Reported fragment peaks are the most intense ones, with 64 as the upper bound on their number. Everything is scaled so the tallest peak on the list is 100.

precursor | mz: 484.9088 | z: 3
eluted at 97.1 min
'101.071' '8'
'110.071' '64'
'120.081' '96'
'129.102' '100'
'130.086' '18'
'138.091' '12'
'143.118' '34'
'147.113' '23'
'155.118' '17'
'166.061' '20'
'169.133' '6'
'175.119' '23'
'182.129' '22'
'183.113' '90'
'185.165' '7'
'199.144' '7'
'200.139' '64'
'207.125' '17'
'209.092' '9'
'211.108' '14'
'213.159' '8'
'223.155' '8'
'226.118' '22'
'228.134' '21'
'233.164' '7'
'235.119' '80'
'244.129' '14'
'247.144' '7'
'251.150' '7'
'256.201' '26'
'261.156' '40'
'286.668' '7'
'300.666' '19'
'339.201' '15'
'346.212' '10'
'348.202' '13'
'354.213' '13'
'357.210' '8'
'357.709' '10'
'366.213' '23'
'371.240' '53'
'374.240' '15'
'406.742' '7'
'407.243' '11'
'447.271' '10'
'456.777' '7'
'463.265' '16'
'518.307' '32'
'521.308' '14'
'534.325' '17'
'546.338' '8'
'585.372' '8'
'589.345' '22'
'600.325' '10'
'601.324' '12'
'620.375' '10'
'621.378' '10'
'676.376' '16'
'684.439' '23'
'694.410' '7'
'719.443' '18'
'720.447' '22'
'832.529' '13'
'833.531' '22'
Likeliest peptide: NIESFDASAFPVR
Reliability: almost certain, 99%
Mods: none
Elemental formula: C65H97N17O21
Share of listed intensity explained: 25%
Backbone bonds with an ion: 6 of 12
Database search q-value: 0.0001
Order not shown by the fragments: N1-I2, E3-A7, P11-V12
Annotation:
175.119	y1
371.240	y3
518.307	y4
589.345	y5
676.376	y6
228.134	b2
354.213	y3-NH3
211.108	b2-NH3
200.139	a2
120.081	immonium F
Looks chimeric with: QVGVPHIVVFLNK [z=3] - y1 147.113, y2 261.156, y3 374.240, y4 521.308, y5 620.375, y6 719.443, y7 832.529

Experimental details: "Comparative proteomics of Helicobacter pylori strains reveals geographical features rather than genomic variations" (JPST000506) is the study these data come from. Sample details: organism: Helicobacter pylori. Protease: trypsin.